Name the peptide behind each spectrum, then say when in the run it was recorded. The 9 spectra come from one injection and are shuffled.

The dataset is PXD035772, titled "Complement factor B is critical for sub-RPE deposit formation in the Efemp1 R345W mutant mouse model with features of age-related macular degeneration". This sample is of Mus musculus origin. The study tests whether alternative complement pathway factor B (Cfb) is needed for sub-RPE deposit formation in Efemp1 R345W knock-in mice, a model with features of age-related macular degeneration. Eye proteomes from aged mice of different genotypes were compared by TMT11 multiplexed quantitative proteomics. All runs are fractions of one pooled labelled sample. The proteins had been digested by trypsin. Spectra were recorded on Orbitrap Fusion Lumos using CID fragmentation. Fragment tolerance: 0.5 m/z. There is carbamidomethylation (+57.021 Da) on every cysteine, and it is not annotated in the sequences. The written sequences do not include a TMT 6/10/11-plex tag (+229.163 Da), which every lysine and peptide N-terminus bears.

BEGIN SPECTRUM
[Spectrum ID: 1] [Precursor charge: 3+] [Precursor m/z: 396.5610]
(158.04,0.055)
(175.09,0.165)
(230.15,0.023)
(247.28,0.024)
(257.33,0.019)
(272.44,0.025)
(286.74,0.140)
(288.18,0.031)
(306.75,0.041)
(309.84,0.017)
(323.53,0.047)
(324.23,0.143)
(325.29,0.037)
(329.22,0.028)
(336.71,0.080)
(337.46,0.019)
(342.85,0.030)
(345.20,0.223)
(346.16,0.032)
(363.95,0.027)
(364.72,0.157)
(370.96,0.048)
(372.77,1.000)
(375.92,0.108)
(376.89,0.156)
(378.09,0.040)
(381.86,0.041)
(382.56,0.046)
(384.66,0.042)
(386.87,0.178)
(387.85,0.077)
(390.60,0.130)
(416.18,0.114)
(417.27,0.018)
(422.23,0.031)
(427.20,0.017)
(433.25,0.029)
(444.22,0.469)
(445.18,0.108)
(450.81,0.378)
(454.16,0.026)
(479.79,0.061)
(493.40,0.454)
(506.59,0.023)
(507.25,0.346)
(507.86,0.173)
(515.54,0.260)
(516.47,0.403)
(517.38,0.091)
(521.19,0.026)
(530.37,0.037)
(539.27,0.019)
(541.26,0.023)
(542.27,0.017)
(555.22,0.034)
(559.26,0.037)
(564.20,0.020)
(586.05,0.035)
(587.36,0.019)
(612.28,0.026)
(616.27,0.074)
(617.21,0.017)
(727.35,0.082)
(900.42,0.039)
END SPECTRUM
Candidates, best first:
#1 GERGDVGIR | confident, 99%
What each peak is: b(5)++ (372.77), y(4) (444.22), b(7)++ (450.81), b(8)++ (507.25), y(3) (345.20), y(7)++ (386.87), y(1) (175.09), b(3)++ (286.74), parent-H2O+++ (390.60), b(2) (416.18), y(4) isotope (445.18), b(5)-NH3 (727.35), y(6) (616.27), y(1)-NH3 (158.04), b(7) (900.42), y(5) (559.26), b(3)-NH3 (555.22), y(2) (288.18), b(6)++ (422.23), b(4)-NH3 (612.28), y(5)-H2O (541.26), b(2) isotope (417.27), y(6) isotope (617.21)
Recorded at 16.6 min

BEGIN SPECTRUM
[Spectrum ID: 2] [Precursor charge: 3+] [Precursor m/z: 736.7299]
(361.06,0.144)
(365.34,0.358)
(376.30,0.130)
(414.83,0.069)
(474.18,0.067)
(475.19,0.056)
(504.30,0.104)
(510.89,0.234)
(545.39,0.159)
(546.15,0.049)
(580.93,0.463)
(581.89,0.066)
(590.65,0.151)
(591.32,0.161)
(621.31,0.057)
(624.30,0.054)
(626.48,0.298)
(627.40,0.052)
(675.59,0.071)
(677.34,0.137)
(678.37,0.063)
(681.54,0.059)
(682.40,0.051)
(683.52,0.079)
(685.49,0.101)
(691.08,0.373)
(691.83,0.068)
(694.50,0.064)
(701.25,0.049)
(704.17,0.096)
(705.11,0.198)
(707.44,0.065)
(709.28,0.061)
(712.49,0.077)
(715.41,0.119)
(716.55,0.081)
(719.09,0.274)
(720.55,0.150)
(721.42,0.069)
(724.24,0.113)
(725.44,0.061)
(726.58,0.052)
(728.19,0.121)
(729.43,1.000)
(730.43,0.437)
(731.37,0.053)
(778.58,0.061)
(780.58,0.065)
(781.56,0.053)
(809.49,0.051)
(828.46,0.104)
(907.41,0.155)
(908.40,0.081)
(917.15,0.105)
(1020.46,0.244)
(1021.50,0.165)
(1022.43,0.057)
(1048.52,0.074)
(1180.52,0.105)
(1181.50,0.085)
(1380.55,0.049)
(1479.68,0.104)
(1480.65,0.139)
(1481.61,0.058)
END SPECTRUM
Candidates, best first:
#1 FNSVTELCAEVPQQK | confident, 99%
What each peak is: y(4) (729.43), y(4) isotope (730.43), b(10)++ (691.08), y(4)++ (365.34), b(9)++ (626.48), b(7) (1020.46), b(7)++ (510.89), b(7) isotope (1021.50), b(6) (907.41), b(8)++ (590.65), b(4) (677.34), y(1) (376.30), b(8) (1180.52), b(14)++ (917.15), b(11) (1479.68), y(5) (828.46), y(2) (504.30), b(8) isotope (1181.50), b(6) isotope (908.40), y(5)++ (414.83), b(2)-NH3 (474.18), b(4) isotope (678.37), b(10) (1380.55)
Recorded at 157.2 min

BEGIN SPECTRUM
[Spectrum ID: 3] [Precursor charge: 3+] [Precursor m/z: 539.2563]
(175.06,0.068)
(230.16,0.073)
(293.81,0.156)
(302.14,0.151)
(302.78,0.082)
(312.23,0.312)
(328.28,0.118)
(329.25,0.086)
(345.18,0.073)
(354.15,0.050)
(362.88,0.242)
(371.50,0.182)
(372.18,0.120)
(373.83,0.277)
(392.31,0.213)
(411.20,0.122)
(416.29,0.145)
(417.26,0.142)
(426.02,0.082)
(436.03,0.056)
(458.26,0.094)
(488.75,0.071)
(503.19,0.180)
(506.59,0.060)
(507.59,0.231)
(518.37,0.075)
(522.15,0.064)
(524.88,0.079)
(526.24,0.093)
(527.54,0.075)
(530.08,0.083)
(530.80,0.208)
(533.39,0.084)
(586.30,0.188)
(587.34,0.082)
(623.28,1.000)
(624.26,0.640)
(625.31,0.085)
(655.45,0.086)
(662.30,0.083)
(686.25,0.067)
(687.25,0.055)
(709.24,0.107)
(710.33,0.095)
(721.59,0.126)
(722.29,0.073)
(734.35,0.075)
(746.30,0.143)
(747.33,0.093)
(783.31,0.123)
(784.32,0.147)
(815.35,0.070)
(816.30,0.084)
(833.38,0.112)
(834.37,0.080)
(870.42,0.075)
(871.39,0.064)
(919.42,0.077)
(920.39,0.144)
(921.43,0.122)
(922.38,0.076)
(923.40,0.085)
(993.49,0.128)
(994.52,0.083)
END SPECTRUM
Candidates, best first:
#1 VEQCSCPDVHR | confident, 99%
What each peak is: y(5) (623.28), y(2) or y(5)++ (312.23), y(6)++ (392.31), b(3) (586.30), b(4) (746.30), b(6) (993.49), b(10)++ (721.59), y(6) (783.31), y(3) (411.20), b(5) (833.38), b(2) (458.26), y(4) (526.24), parent-H2O+++ (533.39), b(6) isotope (994.52), b(3) isotope (587.34), y(7) (870.42), b(5)-H2O (815.35), y(1) (175.06)
Recorded at 22.2 min

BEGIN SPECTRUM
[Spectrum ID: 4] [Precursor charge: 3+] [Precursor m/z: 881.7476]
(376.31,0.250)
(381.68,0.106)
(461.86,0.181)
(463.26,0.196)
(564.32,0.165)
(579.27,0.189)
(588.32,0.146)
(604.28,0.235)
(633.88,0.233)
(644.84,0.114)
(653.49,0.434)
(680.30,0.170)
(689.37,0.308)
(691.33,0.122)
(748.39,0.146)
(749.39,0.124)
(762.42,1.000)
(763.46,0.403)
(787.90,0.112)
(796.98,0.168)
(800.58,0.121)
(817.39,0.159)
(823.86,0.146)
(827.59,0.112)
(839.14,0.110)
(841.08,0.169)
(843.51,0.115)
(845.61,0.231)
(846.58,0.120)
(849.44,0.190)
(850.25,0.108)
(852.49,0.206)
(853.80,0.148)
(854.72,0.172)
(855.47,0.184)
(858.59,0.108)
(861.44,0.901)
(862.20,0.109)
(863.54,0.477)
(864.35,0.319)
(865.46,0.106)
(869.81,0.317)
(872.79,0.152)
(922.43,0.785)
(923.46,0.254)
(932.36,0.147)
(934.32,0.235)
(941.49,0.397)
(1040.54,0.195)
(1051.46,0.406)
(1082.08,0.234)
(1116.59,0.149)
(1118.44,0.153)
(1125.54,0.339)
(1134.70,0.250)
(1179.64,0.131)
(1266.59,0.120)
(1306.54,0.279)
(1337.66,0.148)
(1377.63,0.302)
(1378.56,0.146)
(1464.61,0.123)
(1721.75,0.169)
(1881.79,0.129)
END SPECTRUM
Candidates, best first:
#1 ASSESGEGPSGMASQECPTTSK | confident, 99%
What each peak is: y(5) (762.42), b(16)++ (861.44), y(6) (922.43), b(12)++ (653.49), y(7) (1051.46), b(17)++ (941.49), b(21)-H2O++ (1125.54), b(13)++ (689.37), b(13) (1377.63), b(12) (1306.54), y(6) isotope (923.46), y(1) (376.31), b(21)++ (1134.70), b(8) (934.32), b(4) (604.28), b(20)-H2O++ (1082.08), y(9)++ (633.88), b(16)-H2O++ (852.49), y(2) (463.26), b(19)++ (1040.54), b(11)-H2O++ (579.27), y(14)++ (855.47), y(6)++ (461.86), b(13)-H2O++ (680.30), b(16) (1721.75), b(15)++ (796.98), y(3) (564.32), b(10) (1118.44), y(10) (1337.66), b(17)-H2O++ (932.36), b(6) (748.39), b(13) isotope (1378.56), b(11)++ (588.32), y(8) (1179.64), b(17) (1881.79), b(14) (1464.61), b(5) (691.33), y(9) (1266.59), b(12)-H2O++ (644.84), b(15)-H2O++ (787.90), y(5)++ (381.68)
Recorded at 62.8 min

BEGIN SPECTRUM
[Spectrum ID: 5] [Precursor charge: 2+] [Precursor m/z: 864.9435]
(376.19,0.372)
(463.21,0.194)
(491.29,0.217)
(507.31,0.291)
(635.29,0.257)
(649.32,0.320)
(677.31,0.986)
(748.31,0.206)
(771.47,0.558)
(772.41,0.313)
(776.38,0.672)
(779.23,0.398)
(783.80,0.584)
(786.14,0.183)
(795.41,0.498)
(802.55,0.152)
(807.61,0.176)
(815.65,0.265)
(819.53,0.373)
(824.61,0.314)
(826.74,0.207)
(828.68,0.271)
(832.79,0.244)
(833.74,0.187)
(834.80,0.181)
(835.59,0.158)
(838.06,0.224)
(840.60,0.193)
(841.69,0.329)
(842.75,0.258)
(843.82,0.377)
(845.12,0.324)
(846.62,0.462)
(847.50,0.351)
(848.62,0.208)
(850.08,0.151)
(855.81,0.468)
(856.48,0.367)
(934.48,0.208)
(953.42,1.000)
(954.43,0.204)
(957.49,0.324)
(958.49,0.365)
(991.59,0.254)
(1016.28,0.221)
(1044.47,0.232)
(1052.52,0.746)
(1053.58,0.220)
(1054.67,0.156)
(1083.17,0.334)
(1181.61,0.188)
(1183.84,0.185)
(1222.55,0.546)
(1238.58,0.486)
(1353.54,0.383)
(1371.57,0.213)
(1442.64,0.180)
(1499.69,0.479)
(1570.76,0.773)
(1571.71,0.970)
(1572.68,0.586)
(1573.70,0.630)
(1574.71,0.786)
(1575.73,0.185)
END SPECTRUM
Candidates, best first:
#1 GGFGEVSACQMK | confident, 99%
What each peak is: y(6) (953.42), b(5) (677.31), y(7) (1052.52), b(6) (776.38), b(10) (1222.55), y(4) (795.41), y(9) (1238.58), parent-H2O++ (855.81), b(11) (1353.54), y(1) (376.19), a(5) (649.32), y(2) (507.31), y(3) (635.29), y(7) isotope (1053.58), b(3) (491.29), b(8) (934.48), y(6) isotope (954.43), a(3) (463.21), y(8) (1181.61), y(11) (1442.64)
Recorded at 107.7 min

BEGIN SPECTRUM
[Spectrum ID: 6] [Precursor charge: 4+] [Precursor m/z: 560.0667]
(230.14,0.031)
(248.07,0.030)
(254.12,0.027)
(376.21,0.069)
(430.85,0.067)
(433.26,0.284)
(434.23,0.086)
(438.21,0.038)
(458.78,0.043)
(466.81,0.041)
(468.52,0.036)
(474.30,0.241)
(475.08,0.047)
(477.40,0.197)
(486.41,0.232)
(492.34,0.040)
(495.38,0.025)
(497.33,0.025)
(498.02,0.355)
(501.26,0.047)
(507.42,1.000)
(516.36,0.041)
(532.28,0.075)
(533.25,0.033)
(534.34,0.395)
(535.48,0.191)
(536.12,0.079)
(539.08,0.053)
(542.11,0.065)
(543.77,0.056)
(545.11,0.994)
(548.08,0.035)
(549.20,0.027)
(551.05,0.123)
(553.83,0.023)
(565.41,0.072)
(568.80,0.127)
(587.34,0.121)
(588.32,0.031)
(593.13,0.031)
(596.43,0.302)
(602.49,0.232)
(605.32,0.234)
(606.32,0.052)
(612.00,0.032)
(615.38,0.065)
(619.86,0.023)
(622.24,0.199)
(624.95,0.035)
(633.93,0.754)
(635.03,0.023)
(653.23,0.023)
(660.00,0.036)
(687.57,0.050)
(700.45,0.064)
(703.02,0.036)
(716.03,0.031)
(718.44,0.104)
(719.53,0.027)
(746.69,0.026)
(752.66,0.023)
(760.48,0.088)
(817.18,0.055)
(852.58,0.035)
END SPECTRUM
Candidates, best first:
#1 RTFPEPGDHPGVLATGK | confident, 99%
What each peak is: b(12)+++ (507.42), b(13)+++ (545.11), b(9)++ (633.93), y(3) (534.34), y(2) (433.26), b(11)+++ (474.30), y(4) (605.32), y(8)++ (486.41), b(15)+++ (602.49), y(8)-H2O++ (477.40), b(14)+++ (568.80), y(4)-H2O (587.34), y(5) (718.44), b(12)++ (760.48), y(2) isotope (434.23), y(1) (376.21), y(5)-H2O (700.45), y(5) isotope (719.53)
Recorded at 93.1 min

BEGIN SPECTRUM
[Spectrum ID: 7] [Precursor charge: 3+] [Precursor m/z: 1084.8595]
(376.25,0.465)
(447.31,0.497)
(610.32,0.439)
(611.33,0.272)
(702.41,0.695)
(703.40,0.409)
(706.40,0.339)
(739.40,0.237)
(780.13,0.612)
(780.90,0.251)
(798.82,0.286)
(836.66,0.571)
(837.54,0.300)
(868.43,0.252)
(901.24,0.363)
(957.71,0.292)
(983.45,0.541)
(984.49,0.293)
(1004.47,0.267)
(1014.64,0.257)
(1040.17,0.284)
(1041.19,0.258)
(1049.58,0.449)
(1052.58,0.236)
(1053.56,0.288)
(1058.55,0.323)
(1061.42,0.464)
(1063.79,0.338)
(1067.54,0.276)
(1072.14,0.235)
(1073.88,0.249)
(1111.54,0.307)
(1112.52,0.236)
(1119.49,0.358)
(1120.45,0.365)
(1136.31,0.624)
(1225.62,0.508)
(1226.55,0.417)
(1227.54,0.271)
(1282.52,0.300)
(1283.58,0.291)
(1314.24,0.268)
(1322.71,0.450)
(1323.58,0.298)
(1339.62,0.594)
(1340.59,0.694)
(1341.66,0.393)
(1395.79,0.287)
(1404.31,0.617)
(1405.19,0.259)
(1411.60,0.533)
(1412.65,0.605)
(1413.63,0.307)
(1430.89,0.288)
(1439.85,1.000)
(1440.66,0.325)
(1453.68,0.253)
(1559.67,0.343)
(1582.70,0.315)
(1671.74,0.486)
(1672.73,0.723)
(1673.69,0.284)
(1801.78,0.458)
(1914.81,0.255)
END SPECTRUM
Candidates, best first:
#1 NASTVSSNEYEFIELNNQDEEYAK | confident, 99%
What each peak is: b(5) (702.41), b(12)++ (780.13), y(9) (1339.62), b(13)++ (836.66), y(6) (983.45), b(11) (1411.60), y(8) (1225.62), y(2) (447.31), b(13) (1671.74), y(1) (376.25), y(3) (610.32), y(8) isotope (1226.55), b(5) isotope (703.40), b(14)++ (901.24), b(9) (1119.49), y(7) (1111.54), b(10) (1282.52), y(6) isotope (984.49), b(15)++ (957.71), b(10) isotope (1283.58), y(15)++ (1067.54), b(16)++ (1014.64), y(5) (868.43), y(4) (739.40), y(7) isotope (1112.52)
Recorded at 165.0 min

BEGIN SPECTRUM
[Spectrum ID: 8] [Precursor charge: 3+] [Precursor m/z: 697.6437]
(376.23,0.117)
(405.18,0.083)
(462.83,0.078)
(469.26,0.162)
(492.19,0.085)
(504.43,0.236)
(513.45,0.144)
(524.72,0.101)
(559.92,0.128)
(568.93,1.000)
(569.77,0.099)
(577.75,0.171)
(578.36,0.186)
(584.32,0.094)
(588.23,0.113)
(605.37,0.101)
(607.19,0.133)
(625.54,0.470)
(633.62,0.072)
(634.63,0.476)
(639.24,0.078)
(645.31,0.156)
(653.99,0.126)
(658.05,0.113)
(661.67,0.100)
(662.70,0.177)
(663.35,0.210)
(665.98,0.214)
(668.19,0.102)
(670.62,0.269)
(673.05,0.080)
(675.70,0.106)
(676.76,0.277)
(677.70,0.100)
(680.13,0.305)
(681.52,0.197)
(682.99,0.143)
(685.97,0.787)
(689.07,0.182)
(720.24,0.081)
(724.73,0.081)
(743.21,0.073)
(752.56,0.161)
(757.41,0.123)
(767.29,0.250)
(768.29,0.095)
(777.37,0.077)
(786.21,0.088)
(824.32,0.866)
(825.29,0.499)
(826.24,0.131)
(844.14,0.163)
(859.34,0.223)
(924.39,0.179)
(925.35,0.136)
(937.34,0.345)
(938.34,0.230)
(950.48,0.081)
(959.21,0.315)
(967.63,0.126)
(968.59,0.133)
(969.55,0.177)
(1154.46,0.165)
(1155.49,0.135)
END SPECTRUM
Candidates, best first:
#1 EFVDGM[+15.9949]TELGCDSTER | confident, 99%
What each peak is: b(8)-H2O++ (568.93), y(7) (824.32), y(12)++ (685.97), y(7) isotope (825.29), b(9)++ (634.63), b(9)-H2O++ (625.54), y(8) (937.34), b(15)++ (959.21), y(6) (767.29), y(8) isotope (938.34), b(6) (924.39), b(10)++ (662.70), b(8)++ (577.75), b(8) (1154.46), y(8)++ (469.26), b(6) isotope (925.35), b(8) isotope (1155.49), y(5) (607.19), y(11)++ (658.05), b(3) (605.37), y(6) isotope (768.29), y(10)++ (584.32), y(4) (492.19), y(3) (405.18), b(4) (720.24), b(6)++ (462.83), b(5) (777.37)
Recorded at 100.6 min

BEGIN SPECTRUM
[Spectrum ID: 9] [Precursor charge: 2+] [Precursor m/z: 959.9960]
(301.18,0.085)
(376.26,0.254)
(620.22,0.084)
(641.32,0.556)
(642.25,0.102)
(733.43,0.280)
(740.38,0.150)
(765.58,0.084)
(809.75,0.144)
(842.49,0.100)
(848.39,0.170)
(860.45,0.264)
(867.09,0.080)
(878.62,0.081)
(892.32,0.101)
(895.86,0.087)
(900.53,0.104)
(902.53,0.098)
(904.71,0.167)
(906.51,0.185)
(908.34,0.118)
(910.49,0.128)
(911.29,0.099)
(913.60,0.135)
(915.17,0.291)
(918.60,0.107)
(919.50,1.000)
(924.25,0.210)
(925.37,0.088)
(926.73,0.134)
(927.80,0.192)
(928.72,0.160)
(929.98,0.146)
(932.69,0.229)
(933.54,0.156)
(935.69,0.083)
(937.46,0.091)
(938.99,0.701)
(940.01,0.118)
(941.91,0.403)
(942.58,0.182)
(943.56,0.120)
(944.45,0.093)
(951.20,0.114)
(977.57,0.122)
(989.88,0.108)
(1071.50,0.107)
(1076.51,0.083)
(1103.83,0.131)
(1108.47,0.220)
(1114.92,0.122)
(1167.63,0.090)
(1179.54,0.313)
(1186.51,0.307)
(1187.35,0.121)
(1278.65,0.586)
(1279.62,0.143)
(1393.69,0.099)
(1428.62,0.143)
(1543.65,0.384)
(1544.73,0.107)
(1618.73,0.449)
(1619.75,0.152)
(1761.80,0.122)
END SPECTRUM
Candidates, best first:
#1 APQDVAMEDLEDK | confident, 99%
What each peak is: y(9) (1278.65), b(4) (641.32), y(12) (1618.73), b(12) (1543.65), y(8) (1179.54), b(9) (1186.51), y(4) (733.43), y(1) (376.26), y(7) (1108.47), b(7) (942.58), y(5) (848.39), y(12) isotope (1619.75), b(5) (740.38), y(9) isotope (1279.62), b(11) (1428.62), y(6) (977.57), b(9) isotope (1187.35), b(7) isotope (943.56), parent-H2O++ (951.20), b(12) isotope (1544.73), b(8) (1071.50), b(4) isotope (642.25), y(10) (1393.69), b(1) (301.18), y(3) (620.22)
Recorded at 139.7 min